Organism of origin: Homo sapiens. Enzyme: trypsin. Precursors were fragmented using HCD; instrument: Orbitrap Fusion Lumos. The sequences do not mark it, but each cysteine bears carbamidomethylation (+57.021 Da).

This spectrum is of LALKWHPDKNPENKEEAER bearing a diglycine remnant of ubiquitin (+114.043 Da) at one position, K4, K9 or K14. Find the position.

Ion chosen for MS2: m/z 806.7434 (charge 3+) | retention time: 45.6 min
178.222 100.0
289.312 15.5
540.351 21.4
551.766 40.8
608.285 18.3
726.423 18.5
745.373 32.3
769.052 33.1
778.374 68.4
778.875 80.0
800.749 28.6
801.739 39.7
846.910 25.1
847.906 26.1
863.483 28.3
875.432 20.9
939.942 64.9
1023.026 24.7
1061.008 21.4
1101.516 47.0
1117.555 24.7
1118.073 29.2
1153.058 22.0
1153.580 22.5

y13^2 at 778.374, b6 at 863.483 and y15^2 at 939.942: consistent with K4, not with K9. y13^2 at 778.374, y15^2 at 939.942 and y9 at 1101.516 can be matched with the modification on K4, but not with it on K14. The site of modification is K4; the peptide is LALK[GG]WHPDKNPENKEEAER.

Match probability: 99%
Peak assignments: {"b4": 540.35, "y10^2": 608.29, "b5": 726.42, "y17^3": 745.37, "y18^3": 769.05, "y13^2": 778.37, "y13^2 iso1": 778.88, "precursor-H2O^3": 800.75, "y14^2": 846.91, "b6": 863.48, "y7": 875.43, "y15^2": 939.94, "y16^2": 1061.01, "y9": 1101.52, "y17^2": 1117.56, "y18^2": 1153.06}